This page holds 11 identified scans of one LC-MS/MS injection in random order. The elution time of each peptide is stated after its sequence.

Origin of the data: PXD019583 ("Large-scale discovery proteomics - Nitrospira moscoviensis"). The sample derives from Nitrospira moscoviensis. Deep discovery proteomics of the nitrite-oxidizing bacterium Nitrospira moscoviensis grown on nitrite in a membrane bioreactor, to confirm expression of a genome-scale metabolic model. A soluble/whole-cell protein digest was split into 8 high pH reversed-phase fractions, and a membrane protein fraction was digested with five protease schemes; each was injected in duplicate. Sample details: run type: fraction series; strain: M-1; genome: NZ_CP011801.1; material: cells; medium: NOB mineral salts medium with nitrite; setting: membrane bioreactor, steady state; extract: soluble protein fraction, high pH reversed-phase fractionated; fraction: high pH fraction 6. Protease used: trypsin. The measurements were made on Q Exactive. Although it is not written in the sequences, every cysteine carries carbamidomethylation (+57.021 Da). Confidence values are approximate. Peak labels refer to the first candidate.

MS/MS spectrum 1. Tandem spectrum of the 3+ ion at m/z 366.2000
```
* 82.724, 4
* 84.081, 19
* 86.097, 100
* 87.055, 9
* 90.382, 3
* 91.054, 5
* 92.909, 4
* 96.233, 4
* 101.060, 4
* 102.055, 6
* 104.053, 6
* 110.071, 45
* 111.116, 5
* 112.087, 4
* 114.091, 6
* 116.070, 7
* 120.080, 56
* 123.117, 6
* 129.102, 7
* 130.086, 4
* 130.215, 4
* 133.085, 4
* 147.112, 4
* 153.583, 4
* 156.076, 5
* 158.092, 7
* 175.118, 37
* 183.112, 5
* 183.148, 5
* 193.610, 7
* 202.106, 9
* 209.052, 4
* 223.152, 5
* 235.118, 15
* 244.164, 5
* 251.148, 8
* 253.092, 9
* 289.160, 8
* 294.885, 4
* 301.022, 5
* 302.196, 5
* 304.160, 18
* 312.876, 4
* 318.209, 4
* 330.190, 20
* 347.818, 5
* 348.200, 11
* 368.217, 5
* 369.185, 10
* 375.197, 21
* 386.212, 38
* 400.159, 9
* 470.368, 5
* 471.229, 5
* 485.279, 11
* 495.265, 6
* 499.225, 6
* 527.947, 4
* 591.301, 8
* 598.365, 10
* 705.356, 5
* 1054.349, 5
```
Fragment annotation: 175.12 [y1 +R]; 289.16 [y3 +GG]; 386.21 [y4 +P]; 193.61 [y4^2]; 485.28 [y5 +V]; 598.37 [y6 +L]; 368.22 [y7^2 +H]; 499.23 [b4]; 158.09 [y1-NH3]; 369.19 [y4-NH3]; 471.23 [a4]; 223.15 [HL-CO internal]; 251.15 [HL internal]; 253.09 [DH internal]; 400.16 [FDH internal]; 86.10 [immonium L/I]; 110.07 [immonium H]; 112.09 [immonium R-NH3]; 120.08 [immonium F]
Top candidate: VFDHLVPGGR - 0.99
Retention time: 38.8 min

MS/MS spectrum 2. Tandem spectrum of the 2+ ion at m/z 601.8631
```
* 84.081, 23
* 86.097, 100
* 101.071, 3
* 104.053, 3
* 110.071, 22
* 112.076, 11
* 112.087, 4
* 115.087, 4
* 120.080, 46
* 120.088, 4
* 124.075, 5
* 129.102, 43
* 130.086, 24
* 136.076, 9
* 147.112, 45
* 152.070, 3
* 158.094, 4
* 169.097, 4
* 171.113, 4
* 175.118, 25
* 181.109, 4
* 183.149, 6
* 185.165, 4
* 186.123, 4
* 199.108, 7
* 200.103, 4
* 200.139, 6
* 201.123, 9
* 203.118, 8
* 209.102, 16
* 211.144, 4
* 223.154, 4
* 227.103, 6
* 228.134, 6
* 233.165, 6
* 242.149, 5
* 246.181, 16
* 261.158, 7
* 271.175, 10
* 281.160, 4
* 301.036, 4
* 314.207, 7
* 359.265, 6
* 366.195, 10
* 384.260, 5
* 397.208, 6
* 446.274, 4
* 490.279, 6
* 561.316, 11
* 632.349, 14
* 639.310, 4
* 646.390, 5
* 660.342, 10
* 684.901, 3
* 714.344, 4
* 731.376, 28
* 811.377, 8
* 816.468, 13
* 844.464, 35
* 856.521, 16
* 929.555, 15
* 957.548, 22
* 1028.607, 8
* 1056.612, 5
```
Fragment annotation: 147.11 [y1 +K]; 246.18 [y2 +V]; 359.27 [y3 +L]; 660.34 [b6]; 731.38 [b7 +A]; 366.20 [b7^2]; 844.46 [b8 +I]; 957.55 [b9 +L]; 1056.61 [b10 +V]; 129.10 [y1-H2O]; 130.09 [y1-NH3]; 1028.61 [y10-H2O]; 714.34 [b7-NH3]; 632.35 [a6]; 816.47 [a8]; 929.56 [a9]; 228.13 [AGV internal]; 84.08 [immonium K-NH3]; 86.10 [immonium L/I]; 112.09 [immonium R-NH3]; 120.08 [immonium F]
Top candidate: RAGVFEAILVK - 0.99
Retention time: 51.4 min

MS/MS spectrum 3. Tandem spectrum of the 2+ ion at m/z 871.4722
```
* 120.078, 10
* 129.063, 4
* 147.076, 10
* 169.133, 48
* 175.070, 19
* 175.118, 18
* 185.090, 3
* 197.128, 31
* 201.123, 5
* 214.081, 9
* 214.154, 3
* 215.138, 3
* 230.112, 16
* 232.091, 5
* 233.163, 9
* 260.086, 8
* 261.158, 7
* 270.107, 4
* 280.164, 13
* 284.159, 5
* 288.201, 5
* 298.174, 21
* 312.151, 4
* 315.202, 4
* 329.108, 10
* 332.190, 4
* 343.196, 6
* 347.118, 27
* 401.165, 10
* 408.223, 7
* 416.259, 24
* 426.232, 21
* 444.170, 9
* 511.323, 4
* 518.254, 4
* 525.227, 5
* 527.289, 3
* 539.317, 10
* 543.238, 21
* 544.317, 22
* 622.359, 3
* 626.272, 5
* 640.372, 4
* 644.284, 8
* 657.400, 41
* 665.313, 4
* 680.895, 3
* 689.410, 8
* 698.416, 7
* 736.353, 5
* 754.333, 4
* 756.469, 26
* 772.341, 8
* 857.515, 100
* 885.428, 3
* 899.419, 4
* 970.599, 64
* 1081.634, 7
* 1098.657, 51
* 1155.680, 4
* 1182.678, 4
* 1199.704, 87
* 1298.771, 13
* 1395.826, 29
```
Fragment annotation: 175.12 [y1 +R]; 288.20 [y2 +I]; 416.26 [y4 +GA]; 544.32 [y5 +Q]; 657.40 [y6 +L]; 756.47 [y7 +V]; 857.52 [y8 +T]; 970.60 [y9 +I]; 1098.66 [y10 +Q]; 1199.70 [y11 +T]; 1298.77 [y12 +V]; 1395.83 [y13 +P]; 698.42 [y13^2]; 175.07 [b2 +SS]; 232.09 [b3 +G]; 347.12 [b4 +D]; 444.17 [b5 +P]; 543.24 [b6 +V]; 644.28 [b7 +T]; 772.34 [b8 +Q]; 885.43 [b9 +I]; 527.29 [y5-NH3]; 640.37 [y6-NH3]; 1081.63 [y10-NH3]; 1182.68 [y11-NH3]; 689.41 [y13-H2O^2]; 214.08 [b3-H2O]; 329.11 [b4-H2O]; 525.23 [b6-H2O]; 626.27 [b7-H2O]; 754.33 [b8-H2O]; 147.08 [a2]; 169.13 [PV-CO internal]; 197.13 [PV internal]; 201.12 [VT internal]; 215.14 [IT internal]; 230.11 [TQ internal]; 260.09 [SGD internal]; 270.11 [GDP internal]; 280.16 [PVT-H2O internal]; 298.17 [PVT internal]; 312.15 [DPV internal]; 343.20 [TQI internal]; 426.23 [PVTQ internal]; 539.32 [PVTQI internal]
Top candidate: SSGDPVTQITVLQGAIR - 0.99
Further peaks fit a co-eluting peptide: FLVVCDHGEGAQGQAFYAFGEGAGK/3 at m/z 872.40, with 261.16 [b2]; 332.19 [y4]; 518.25 [y6]; 736.35 [y8]; 899.42 [y9]
Retention time: 74.8 min

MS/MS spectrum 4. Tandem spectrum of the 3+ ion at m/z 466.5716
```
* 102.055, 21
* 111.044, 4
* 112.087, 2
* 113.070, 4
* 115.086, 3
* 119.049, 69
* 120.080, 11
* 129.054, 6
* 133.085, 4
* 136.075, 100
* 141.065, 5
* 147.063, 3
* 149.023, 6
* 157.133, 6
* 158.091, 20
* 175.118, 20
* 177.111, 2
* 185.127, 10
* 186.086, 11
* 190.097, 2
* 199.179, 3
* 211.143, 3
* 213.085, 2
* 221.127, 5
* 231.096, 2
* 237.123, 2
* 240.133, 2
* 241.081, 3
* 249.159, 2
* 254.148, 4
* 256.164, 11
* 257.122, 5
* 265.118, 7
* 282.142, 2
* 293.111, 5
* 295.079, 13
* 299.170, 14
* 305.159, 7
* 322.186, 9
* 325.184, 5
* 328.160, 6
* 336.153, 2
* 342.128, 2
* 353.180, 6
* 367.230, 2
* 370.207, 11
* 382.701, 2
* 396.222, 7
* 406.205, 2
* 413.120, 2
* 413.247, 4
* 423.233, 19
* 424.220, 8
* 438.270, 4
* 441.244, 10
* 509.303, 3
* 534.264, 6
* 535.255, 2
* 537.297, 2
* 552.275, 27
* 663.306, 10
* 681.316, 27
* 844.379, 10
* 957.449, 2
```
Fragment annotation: 175.12 [y1 +R]; 322.19 [y2 +F]; 423.23 [y3 +T]; 552.28 [y4 +E]; 681.32 [y5 +E]; 844.38 [y6 +Y]; 186.09 [b2 +NA]; 299.17 [b3 +L]; 370.21 [b4 +A]; 441.24 [b5 +A]; 305.16 [y2-NH3]; 406.21 [y3-NH3]; 534.26 [y4-H2O]; 663.31 [y5-H2O]; 282.14 [b3-NH3]; 353.18 [b4-NH3]; 424.22 [b5-NH3]; 537.30 [b6-NH3]; 158.09 [a2]; 413.25 [a5]; 157.13 [AL-CO internal]; 185.13 [AL internal]; 213.09 [ET-H2O internal]; 231.10 [ET internal]; 256.16 [ALA internal]; 265.12 [YE-CO internal]; 293.11 [YE internal]; 102.06 [immonium E]; 112.09 [immonium R-NH3]; 120.08 [immonium F]; 136.08 [immonium Y]
Top candidate: NALAALYEETFR - 0.99
Retention time: 86.6 min

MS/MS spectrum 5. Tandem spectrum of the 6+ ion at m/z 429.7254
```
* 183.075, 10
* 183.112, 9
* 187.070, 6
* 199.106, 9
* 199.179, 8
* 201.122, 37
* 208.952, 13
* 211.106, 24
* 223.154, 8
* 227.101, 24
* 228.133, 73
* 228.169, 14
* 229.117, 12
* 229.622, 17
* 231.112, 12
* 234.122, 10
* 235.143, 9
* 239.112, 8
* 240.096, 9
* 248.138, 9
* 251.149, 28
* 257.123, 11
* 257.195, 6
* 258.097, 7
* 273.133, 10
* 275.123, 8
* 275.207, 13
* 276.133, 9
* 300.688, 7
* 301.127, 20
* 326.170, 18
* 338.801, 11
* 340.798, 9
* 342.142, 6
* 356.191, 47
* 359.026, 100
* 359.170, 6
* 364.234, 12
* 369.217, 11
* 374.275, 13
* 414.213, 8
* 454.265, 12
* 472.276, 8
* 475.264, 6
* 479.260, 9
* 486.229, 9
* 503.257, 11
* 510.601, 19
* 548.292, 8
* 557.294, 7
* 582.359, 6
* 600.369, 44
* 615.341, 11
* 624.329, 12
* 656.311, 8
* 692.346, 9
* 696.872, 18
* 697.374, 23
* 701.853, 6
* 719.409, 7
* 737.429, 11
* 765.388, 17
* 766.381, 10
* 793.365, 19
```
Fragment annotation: 275.21 [y2 +KK]; 374.28 [y3 +V]; 600.37 [y5 +PE]; 300.69 [y5^2]; 737.43 [y6 +H]; 369.22 [y6^2]; 615.34 [y10^2]; 696.87 [y11^2 +Y]; 765.39 [y12^2 +H]; 510.60 [y12^3]; 548.29 [y13^3 +L]; 624.33 [y15^3 +DL]; 228.13 [b2 +VQ]; 356.19 [b3 +Q]; 503.26 [b4 +F]; 257.20 [y2-H2O]; 582.36 [y5-H2O]; 719.41 [y6-H2O]; 557.29 [y9-NH3^2]; 211.11 [b2-NH3]; 486.23 [b4-NH3]; 475.26 [a4]; 326.17 [PEV internal]; 364.23 [LLH internal]; 414.21 [LHY internal]; 454.27 [PEVK internal]; 479.26 [DLLH internal]; 697.37 [y11^2 isotope]
Top candidate: VQQFEADLLHYVQQHHPEVKK - 0.99
Retention time: 65.2 min

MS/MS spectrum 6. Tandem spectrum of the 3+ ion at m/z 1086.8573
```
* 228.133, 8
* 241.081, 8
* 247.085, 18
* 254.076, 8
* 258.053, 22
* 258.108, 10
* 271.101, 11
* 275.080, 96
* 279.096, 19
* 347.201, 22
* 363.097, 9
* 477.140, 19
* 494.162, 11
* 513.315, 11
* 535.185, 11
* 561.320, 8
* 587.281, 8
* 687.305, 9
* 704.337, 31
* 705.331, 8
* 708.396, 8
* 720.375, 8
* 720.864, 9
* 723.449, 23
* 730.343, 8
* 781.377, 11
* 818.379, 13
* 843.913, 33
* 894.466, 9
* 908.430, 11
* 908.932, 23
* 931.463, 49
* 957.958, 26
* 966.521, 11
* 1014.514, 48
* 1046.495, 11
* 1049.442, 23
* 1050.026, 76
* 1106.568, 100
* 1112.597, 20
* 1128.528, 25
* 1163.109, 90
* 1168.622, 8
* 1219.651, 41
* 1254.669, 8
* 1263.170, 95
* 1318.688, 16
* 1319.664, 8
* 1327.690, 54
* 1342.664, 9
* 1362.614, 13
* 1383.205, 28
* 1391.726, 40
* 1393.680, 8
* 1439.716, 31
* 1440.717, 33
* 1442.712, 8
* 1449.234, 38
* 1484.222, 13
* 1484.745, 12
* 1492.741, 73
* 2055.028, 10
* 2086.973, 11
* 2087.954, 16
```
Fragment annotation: 347.20 [y3 +TAR]; 704.34 [y6 +PME]; 818.38 [y7 +N]; 931.46 [y8 +L]; 1046.50 [y9 +D]; 730.34 [y12^2 +QRE]; 843.91 [y14^2 +NL]; 908.43 [y15^2 +E]; 957.96 [y16^2 +V]; 1014.51 [y17^2 +L]; 1050.03 [y18^2 +A]; 1106.57 [y19^2 +L]; 1163.11 [y20^2 +L]; 1219.65 [y21^2 +L]; 1263.17 [y22^2 +S]; 1327.69 [y23^2 +E]; 1391.73 [y24^2 +Q]; 1449.23 [y25^2 +D]; 1492.74 [y26^2 +S]; 275.08 [b2 +NC]; 477.14 [b4 +SD]; 687.31 [y6-NH3]; 1254.67 [y22-NH3^2]; 1318.69 [y23-H2O^2]; 1383.21 [y24-NH3^2]; 1440.72 [y25-NH3^2]; 1484.22 [y26-NH3^2]; 258.05 [b2-NH3]; 247.09 [a2]; 228.13 [NL internal]; 258.11 [QE internal]; 363.10 [CSD internal]; 908.93 [y15^2 isotope]
Top candidate: NCSDQESLLLALVENLQREDLNPMETAR - 0.99
Retention time: 104.0 min

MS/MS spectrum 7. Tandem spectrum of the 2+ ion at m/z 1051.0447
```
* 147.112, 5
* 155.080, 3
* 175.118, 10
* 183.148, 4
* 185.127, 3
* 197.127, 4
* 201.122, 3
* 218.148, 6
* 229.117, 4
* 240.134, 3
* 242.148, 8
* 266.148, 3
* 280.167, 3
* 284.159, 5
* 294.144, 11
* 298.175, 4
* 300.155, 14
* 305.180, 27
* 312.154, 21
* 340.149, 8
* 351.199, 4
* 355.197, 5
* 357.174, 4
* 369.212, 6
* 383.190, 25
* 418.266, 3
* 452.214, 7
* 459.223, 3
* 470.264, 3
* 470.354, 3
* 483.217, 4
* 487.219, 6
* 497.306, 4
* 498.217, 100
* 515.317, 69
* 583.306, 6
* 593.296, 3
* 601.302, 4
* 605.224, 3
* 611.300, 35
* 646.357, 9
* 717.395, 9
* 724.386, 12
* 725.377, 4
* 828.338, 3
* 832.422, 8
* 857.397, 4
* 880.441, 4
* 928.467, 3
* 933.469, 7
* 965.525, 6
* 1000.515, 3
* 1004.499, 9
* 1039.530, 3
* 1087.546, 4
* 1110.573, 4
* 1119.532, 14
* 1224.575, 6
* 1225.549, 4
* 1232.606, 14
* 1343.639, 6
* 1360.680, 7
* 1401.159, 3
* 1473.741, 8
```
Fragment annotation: 147.11 [y1 +K]; 218.15 [y2 +A]; 305.18 [y3 +S]; 418.27 [y4 +I]; 515.32 [y5 +P]; 646.36 [y6 +M]; 717.40 [y7 +A]; 832.42 [y8 +D]; 933.47 [y9 +T]; 1004.50 [y10 +A]; 1119.53 [y11 +D]; 1232.61 [y12 +L]; 1360.68 [y13 +Q]; 1473.74 [y14 +L]; 201.12 [y2-NH3]; 497.31 [y5-H2O]; 1343.64 [y13-NH3]; 312.15 [b3-NH3]; 383.19 [b4-NH3]; 498.22 [b5-NH3]; 611.30 [b6-NH3]; 724.39 [b7-NH3]; 965.53 [b9-NH3]; 185.13 [IA internal]; 229.12 [DI internal]; 242.15 [LQ internal]; 280.17 [PIS-H2O internal]; 298.18 [PIS internal]; 300.16 [IAD internal]; 357.17 [QLD internal]; 369.21 [PISA internal]
Top candidate: QSIADILQLDATDAMPISAK - 0.98
Retention time: 105.0 min

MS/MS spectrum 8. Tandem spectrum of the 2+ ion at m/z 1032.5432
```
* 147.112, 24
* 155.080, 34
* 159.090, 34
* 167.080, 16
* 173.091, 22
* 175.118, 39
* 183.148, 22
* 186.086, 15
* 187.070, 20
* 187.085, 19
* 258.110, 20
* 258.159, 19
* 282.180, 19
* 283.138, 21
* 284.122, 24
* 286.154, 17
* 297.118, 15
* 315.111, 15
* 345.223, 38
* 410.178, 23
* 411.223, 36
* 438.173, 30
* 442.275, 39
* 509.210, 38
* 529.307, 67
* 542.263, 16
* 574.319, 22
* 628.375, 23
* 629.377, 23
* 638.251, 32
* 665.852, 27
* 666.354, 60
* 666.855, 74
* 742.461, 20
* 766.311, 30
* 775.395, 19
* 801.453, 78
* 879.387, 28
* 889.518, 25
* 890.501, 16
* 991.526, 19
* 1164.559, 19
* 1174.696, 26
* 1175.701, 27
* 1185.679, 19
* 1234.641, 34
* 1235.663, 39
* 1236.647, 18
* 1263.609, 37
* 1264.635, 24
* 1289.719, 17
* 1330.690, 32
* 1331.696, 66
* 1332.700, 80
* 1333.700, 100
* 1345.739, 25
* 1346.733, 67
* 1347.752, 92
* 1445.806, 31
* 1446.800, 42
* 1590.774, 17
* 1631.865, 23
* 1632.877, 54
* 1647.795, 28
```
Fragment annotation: 147.11 [y1 +K]; 801.45 [y7]; 1185.68 [y11]; 186.09 [b2 +AN]; 438.17 [b4 +DH]; 509.21 [b5 +A]; 638.25 [b6 +E]; 766.31 [b7 +Q]; 879.39 [b8 +I]; 1164.56 [b11 +TAL]; 1263.61 [b12 +V]; 410.18 [a4]
Top candidate: ANDHAEQITALVPLAEMLK - 0.99
Retention time: 91.3 min

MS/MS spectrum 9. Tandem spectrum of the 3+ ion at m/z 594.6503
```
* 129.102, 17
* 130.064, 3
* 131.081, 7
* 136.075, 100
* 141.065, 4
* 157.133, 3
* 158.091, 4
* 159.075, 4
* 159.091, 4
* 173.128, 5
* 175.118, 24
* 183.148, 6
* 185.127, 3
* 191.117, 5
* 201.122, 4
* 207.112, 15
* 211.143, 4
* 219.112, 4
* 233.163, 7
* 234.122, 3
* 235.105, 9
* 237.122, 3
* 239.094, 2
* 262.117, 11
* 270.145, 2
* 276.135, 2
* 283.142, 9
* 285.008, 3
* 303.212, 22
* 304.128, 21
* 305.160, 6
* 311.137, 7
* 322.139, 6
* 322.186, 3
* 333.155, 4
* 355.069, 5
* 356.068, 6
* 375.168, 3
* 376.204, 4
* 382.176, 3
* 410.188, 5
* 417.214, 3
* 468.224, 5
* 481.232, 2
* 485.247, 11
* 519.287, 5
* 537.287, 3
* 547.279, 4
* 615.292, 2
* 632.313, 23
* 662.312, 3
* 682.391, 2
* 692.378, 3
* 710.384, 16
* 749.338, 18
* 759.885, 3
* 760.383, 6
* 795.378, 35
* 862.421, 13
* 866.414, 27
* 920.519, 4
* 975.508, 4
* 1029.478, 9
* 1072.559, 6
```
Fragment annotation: 175.12 [y1 +R]; 303.21 [y2 +K]; 547.28 [y4 +ED]; 662.31 [y5 +D]; 749.34 [y6 +S]; 862.42 [y7 +L]; 975.51 [y8 +L]; 1072.56 [y9 +P]; 710.38 [b6]; 920.52 [b8 +PL]; 158.09 [y1-NH3]; 692.38 [b6-H2O]; 682.39 [a6]
Top candidate: KFSLSFPLLSDEDKR - 0.99
Retention time: 69.9 min

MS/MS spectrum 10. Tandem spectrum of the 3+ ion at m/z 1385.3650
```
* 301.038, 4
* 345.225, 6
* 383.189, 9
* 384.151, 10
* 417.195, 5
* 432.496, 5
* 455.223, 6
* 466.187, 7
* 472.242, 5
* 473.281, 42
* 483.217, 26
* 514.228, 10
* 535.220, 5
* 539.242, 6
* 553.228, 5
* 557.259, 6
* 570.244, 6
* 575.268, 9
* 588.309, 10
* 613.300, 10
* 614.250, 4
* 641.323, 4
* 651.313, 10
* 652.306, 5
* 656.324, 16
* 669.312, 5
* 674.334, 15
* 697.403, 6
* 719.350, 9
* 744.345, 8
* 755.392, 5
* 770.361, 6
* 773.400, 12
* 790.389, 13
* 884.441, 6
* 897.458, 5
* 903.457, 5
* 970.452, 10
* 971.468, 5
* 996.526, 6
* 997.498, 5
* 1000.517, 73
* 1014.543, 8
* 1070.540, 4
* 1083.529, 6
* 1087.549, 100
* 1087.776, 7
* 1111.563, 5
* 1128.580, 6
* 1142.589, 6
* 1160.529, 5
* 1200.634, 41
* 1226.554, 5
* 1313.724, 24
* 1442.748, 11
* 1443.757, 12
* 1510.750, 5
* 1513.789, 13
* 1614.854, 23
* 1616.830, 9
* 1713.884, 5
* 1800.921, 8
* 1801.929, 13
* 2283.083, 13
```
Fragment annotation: 345.23 [y3 +GLR]; 473.28 [y4 +Q]; 588.31 [y5 +D]; 719.35 [y6 +M]; 790.39 [y7 +A]; 903.46 [y8 +I]; 1000.52 [y9 +P]; 1087.55 [y10 +S]; 1200.63 [y11 +I]; 1313.72 [y12 +L]; 1442.75 [y13 +E]; 1513.79 [y14 +A]; 1614.85 [y15 +T]; 1713.88 [y16 +V]; 1800.92 [y17 +S]; 417.20 [b4]; 575.27 [b6 +TG]; 674.33 [b7 +V]; 773.40 [b8 +V]; 1014.54 [b10 +QL]; 1128.58 [b11 +N]; 1510.75 [b15]; 1070.54 [y10-NH3]; 557.26 [b6-H2O]; 656.32 [b7-H2O]; 755.39 [b8-H2O]; 884.44 [b9-NH3]; 996.53 [b10-H2O]; 997.50 [b10-NH3]; 1111.56 [b11-NH3]; 383.19 [PGVE internal]; 384.15 [PGDN internal]; 483.22 [PGDNV internal]; 514.23 [PGVEM internal]; 613.30 [PGVEMV internal]; 1443.76 [y13 isotope]; 1801.93 [y17 isotope]
Top candidate: TTDVTGVVQLNPGVEMVMPGDNVSVTAELISPIAMDQGLR - 0.99
Retention time: 104.8 min

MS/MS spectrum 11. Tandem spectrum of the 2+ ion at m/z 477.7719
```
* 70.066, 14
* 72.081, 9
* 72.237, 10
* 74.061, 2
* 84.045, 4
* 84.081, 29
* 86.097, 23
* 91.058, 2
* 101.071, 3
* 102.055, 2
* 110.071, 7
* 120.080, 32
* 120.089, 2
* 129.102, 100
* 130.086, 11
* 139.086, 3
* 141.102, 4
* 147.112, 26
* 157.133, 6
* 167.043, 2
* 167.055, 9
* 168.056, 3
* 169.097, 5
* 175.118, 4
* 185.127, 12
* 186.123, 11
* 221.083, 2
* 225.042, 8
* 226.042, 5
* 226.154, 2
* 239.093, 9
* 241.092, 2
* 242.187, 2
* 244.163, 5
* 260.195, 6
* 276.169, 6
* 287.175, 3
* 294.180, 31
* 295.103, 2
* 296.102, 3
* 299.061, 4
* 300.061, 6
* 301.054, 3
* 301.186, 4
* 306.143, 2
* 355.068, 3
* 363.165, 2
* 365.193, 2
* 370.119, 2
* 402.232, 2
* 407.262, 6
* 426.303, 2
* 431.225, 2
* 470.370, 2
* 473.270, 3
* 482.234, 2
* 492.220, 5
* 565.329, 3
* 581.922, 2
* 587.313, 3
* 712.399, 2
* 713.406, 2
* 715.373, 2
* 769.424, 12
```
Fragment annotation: 147.11 [y1 +K]; 260.20 [y2 +L]; 407.26 [y3 +F]; 565.33 [y5 +GT]; 712.40 [y6 +F]; 769.42 [y7 +G]; 186.12 [b2 +GK]; 129.10 [y1-H2O]; 130.09 [y1-NH3]; 242.19 [y2-H2O]; 169.10 [b2-NH3]; 306.14 [FGT internal]; 363.17 [GFGT internal]; 74.06 [immonium T]; 84.08 [immonium K-NH3]; 86.10 [immonium L/I]; 120.08 [immonium F]
Top candidate: GKGFGTFLK - 0.99
Retention time: 32.7 min